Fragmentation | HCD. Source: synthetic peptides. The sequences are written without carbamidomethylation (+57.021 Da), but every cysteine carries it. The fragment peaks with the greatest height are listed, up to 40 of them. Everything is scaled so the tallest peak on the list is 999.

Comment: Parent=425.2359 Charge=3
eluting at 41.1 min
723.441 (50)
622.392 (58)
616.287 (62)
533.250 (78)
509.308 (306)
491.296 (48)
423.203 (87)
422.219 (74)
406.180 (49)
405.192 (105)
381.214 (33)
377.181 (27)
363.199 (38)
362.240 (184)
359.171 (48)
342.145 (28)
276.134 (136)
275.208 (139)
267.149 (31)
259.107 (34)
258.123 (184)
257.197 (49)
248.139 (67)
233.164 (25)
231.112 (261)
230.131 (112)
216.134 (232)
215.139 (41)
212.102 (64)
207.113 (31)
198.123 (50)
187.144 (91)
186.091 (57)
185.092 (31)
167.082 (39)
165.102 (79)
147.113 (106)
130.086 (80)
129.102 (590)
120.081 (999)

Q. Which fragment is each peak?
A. 147.113 y1 +K, 275.208 y2 +K, 362.240 y3 +S, 509.308 y4 +F, 622.392 y5 +I, 723.441 y6 +T, 276.134 b2 +QF, 423.203 b3 +F, 129.102 y1-H2O, 130.086 y1-NH3, 257.197 y2-H2O, 491.296 y4-H2O, 258.123 b2-H2O, 259.107 b2-NH3, 405.192 b3-H2O, 406.180 b3-NH3, 533.250 b4-H2O, 248.139 a2, 187.144 int TI-CO, 198.123 int SK-H2O, 215.139 int TI, 216.134 int SK, 359.171 int FQT-H2O, 377.181 int FQT, 120.081 imm(F)

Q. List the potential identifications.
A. QFFQTIFSKK
Assignment confidence: 99%
Also possible: -

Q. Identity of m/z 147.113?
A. The ion y1 gives the peak at m/z 147.113; it corresponds to the last residue (K), charge 1+.

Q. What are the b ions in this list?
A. b2 and b3.

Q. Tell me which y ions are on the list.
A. y1, y2, y3, y4, y5 and y6.

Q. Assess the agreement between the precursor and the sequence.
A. Error -0.6 ppm vs. calculated m/z 425.2362.